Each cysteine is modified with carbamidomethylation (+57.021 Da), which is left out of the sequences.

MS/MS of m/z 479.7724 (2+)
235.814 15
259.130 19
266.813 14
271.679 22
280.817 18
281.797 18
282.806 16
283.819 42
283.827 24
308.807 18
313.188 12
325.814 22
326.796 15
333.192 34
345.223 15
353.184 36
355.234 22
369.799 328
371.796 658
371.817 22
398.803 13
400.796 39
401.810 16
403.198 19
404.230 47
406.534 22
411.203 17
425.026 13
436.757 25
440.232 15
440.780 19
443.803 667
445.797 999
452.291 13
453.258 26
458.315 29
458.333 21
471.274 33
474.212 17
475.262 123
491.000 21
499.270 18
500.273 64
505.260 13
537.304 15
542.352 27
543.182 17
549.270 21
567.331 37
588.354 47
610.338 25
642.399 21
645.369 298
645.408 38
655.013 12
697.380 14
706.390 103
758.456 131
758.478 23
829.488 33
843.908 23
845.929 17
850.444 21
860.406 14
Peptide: EALGLAAWK
Confidence: near certain
Error: +2.0 ppm; Bond coverage: 7 of 8; From protein: Ancillary SecYEG translocon subunit (BruAb1_0400, Q57EY7); Location: 171-179; Protein's organism: Brucella abortus; Neutral mass: 957.530 Da; Residues whose order the peaks leave open: W8-K9
Fragment annotation: 333.192 = y2, 353.184 = b4-H2O, 404.230 = y3, 475.262 = y4, 537.304 = b6-H2O, 588.354 = y5, 645.369 = y6, 758.456 = y7, 829.488 = y8

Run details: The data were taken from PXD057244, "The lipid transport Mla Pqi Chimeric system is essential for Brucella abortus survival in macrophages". The sample was prepared from Brucella abortus. Recorded for this sample: material: cell lysate; extract: Strep-tag affinity pull-down of MpcA (MagStrep XT beads). The sample was digested using trypsin. For these measurements the instrument was timsTOF Pro.